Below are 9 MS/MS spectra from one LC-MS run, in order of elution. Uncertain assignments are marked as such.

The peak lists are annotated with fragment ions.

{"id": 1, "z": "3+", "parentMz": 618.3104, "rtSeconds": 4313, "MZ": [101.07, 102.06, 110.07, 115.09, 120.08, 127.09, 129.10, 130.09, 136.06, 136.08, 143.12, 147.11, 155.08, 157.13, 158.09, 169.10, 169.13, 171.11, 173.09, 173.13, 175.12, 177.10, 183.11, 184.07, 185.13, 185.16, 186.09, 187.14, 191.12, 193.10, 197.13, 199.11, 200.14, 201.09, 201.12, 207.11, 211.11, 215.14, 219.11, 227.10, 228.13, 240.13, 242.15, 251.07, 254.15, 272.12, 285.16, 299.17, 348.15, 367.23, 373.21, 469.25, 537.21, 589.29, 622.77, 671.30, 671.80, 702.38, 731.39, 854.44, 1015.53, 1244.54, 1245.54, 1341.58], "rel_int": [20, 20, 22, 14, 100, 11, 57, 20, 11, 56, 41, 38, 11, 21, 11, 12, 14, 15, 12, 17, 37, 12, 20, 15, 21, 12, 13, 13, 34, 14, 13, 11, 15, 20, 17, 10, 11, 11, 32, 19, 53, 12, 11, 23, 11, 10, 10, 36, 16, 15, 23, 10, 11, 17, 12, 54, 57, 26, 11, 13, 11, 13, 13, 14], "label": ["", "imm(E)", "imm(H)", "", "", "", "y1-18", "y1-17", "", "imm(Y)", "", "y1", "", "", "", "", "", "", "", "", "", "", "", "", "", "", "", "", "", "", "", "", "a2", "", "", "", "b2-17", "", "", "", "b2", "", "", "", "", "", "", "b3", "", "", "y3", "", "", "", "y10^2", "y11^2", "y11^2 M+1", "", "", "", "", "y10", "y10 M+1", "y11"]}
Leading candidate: LNAIVPPETEYDHPEK as its M+1 isotope
Confidence in the match: 0.90
Share of listed intensity explained: 38%
Order not fixed by the main ion series: L1-N2, I4-V5, P7-H13, P14-E15

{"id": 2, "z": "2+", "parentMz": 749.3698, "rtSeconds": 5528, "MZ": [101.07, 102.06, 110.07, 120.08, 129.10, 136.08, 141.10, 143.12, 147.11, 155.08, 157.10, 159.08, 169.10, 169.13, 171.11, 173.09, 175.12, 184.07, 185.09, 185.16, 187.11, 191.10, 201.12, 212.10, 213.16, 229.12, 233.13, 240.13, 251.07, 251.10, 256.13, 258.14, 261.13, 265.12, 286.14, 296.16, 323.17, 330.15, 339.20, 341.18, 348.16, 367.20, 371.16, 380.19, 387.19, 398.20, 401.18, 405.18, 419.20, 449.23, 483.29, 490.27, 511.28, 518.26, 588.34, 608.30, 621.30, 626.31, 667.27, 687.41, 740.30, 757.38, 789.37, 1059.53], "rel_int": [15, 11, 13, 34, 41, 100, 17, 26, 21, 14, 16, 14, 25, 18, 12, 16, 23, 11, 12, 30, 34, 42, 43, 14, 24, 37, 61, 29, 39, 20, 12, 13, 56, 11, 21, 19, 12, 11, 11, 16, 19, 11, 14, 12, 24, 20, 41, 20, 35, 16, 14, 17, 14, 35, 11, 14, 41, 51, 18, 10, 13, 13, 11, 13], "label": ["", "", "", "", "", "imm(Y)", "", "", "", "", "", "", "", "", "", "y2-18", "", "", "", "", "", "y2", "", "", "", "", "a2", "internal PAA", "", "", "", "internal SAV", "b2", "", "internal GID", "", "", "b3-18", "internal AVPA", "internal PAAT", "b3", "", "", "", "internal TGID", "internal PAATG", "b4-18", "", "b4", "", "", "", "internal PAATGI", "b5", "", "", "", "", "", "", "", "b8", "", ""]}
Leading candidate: M(ox)ISAVPAATGIDYTA as its M+1 isotope
Confidence in the match: 0.80

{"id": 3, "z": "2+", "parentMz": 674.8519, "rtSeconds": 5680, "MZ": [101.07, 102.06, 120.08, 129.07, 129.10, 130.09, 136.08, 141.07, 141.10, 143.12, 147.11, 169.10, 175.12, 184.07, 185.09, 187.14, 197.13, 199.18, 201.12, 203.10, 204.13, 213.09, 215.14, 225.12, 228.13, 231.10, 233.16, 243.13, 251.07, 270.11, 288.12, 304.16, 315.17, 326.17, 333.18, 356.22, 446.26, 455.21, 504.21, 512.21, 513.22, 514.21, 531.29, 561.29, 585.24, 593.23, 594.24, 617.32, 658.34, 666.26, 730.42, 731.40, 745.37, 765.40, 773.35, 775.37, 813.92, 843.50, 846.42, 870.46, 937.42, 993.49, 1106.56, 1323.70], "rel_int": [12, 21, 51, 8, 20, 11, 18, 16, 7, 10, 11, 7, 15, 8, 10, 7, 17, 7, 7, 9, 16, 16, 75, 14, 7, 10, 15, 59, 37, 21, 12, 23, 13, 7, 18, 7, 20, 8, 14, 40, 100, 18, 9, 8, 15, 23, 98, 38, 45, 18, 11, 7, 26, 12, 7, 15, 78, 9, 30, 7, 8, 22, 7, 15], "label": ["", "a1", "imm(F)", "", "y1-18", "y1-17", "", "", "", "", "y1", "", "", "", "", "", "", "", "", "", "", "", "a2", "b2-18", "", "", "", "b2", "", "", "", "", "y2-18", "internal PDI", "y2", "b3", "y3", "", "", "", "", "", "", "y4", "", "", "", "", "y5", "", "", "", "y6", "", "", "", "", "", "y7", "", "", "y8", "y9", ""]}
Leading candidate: ELLFTSPDIE(cam)K
Confidence in the match: 0.75

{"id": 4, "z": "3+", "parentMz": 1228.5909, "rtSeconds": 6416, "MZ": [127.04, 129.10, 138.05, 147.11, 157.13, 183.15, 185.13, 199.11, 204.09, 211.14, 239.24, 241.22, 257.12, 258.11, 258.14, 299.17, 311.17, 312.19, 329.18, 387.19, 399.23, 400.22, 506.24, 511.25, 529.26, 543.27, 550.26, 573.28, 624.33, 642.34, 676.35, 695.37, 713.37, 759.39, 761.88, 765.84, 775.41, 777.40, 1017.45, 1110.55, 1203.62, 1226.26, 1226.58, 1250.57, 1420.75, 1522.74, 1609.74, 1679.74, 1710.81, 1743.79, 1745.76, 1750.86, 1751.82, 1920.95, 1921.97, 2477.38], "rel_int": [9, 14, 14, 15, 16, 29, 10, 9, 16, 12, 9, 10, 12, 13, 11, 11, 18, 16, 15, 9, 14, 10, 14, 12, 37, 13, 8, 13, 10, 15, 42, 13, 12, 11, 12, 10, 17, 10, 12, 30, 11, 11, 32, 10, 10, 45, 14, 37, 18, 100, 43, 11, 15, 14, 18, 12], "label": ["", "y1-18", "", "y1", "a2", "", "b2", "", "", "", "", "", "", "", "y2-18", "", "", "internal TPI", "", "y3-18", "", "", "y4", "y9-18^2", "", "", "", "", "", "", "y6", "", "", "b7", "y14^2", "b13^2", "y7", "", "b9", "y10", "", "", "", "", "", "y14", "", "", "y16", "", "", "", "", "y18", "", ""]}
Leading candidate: LASETKEEEQQQEETPITSPTVDATYVGLTEEK as its M+3 isotope
Confidence in the match: 0.90
Share of listed intensity explained: 33%
Order not fixed by the main ion series: L1-A2, S3-E7, Q10-E13, E14-T15, P16-I17, T18-S19, P20-D23, A24-Y26, G28-L29, T30-E32

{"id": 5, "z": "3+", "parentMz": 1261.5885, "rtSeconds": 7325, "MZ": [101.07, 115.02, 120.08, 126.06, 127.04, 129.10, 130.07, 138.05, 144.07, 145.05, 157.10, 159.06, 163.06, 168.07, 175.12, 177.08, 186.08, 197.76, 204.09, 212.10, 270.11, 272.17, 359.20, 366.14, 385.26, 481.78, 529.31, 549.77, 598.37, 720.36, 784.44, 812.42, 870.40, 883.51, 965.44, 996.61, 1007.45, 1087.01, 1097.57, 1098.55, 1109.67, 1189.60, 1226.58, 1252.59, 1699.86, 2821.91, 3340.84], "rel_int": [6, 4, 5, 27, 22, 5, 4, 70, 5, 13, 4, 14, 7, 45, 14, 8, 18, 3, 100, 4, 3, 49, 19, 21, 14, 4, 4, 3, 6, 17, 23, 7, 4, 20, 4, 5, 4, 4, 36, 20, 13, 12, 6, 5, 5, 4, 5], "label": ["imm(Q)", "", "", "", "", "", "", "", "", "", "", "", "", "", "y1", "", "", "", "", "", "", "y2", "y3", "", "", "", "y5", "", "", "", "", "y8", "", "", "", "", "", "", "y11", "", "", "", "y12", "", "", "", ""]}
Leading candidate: ANWGTLNDEVEAQLGSGVAAQGEEEEPSTGPEAVSPR as its M+1 isotope
Confidence in the match: 0.55

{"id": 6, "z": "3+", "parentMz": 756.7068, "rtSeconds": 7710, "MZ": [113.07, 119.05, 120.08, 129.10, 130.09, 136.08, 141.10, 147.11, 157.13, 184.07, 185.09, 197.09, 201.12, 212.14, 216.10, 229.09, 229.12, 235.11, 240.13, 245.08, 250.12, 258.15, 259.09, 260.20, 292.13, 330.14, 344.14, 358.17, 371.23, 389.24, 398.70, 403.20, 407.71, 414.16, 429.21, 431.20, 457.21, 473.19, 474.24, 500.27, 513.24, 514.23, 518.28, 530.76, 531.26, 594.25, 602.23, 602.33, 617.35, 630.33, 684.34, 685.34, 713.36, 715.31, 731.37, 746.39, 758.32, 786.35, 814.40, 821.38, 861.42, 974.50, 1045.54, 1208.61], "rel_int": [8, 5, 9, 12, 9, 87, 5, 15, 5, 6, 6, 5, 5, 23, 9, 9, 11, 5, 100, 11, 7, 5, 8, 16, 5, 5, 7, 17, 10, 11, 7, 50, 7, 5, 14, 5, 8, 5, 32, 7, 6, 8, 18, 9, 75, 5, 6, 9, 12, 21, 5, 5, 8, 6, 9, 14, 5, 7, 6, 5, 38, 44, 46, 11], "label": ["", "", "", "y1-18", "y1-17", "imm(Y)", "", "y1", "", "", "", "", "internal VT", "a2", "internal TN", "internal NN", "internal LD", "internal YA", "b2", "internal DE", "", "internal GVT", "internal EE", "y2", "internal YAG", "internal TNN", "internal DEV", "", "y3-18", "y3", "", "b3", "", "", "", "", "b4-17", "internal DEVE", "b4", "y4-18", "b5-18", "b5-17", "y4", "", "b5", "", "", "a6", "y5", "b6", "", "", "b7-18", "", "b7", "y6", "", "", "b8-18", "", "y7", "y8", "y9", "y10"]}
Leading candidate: (+26)-VNYAGVTTNNYALDEVEELK
Confidence in the match: 0.85
Precursor mass error: +1.2 ppm
Share of listed intensity explained: 83%
Order not fixed by the main ion series: V1-N2, T8-N10

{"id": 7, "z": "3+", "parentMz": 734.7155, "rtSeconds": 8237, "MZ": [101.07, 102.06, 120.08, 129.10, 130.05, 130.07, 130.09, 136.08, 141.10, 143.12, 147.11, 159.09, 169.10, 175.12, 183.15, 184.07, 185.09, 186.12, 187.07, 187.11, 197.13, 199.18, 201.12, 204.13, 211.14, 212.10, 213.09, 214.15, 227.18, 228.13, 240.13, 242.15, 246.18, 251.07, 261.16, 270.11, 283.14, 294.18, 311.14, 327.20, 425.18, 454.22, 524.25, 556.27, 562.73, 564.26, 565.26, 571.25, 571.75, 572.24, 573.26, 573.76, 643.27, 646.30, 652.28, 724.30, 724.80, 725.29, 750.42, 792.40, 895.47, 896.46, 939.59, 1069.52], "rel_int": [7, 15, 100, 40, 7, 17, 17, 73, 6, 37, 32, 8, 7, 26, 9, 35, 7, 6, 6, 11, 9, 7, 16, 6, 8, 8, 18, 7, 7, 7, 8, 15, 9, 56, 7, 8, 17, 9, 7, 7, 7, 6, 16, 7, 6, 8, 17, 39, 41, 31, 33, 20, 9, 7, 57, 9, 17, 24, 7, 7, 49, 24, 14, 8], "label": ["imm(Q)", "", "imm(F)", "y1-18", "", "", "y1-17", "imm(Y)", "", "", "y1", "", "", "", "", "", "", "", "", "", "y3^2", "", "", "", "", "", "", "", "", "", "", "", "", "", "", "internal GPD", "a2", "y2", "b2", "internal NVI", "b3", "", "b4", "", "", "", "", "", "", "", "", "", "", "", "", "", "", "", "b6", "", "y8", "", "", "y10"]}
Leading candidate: YFNVIILGPDSSPYQGGVFK as its M+1 isotope
Confidence in the match: 0.90
Share of listed intensity explained: 35%
Order not fixed by the main ion series: Y1-F2, L7-D10, P13-G17

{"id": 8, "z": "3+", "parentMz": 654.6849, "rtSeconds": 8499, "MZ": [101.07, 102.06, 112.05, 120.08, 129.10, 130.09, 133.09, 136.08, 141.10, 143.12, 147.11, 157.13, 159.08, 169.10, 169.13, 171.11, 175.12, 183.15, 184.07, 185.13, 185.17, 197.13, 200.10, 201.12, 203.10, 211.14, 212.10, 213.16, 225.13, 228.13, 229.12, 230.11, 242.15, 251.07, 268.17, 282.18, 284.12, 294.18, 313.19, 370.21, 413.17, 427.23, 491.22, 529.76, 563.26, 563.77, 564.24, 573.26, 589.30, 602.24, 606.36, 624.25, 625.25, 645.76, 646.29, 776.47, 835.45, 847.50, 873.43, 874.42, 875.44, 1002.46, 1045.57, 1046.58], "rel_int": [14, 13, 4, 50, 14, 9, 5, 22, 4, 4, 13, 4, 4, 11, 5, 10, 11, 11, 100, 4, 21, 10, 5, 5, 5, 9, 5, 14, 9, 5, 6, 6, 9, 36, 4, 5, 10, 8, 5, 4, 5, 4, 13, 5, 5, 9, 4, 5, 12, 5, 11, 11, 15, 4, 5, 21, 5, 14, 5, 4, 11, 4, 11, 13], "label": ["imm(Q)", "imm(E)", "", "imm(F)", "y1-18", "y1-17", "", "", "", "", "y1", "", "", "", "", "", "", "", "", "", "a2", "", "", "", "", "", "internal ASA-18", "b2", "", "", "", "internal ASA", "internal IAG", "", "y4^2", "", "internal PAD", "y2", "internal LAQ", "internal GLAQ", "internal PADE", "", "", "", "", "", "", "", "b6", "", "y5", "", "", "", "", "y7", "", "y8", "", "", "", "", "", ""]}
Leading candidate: VIASAM(ox)PADEIAGLAQIFK as its M+1 isotope
Confidence in the match: 0.90
Share of listed intensity explained: 38%
Order not fixed by the main ion series: V1-I2, A3-M6, P7-I11, G13-L14, Q16-I17

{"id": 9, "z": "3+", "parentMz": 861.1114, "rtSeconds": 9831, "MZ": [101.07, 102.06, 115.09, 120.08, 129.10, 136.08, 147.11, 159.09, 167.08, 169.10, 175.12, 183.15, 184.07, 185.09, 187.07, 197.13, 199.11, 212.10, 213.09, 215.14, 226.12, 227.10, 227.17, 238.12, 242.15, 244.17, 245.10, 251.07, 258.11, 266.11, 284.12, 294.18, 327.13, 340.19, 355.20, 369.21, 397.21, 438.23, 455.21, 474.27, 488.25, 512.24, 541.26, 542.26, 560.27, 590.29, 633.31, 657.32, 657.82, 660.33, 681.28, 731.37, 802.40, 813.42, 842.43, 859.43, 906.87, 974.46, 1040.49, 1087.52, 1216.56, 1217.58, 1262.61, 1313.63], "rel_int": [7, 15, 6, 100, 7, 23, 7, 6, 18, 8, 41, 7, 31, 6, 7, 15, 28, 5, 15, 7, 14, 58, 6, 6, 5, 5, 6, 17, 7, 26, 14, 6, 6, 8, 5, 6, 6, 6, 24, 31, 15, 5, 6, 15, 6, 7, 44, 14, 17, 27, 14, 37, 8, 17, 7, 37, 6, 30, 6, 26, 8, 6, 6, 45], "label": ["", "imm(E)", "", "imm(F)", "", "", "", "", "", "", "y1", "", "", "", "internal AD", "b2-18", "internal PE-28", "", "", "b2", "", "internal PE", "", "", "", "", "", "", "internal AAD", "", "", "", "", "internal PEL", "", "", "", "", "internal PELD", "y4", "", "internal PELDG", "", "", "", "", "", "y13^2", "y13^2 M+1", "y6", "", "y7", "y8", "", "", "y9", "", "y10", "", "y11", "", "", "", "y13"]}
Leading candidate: LTVTFTEVNLFPELDGAAADALDR as its M+3 isotope
Confidence in the match: 0.90
Share of listed intensity explained: 57%
Order not fixed by the main ion series: L1-T2, V3-F11, P12-E13, A19-D20, A21-D23

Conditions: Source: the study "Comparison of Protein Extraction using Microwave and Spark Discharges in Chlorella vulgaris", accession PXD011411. Origin (species): Chlorella vulgaris. Recorded for this sample: material: whole cells; treatment: spark discharge; extract: pellet; time: directly processed. Protein digestion was performed with trypsin. The fragmentation method was HCD, and the measurements were made on Q Exactive.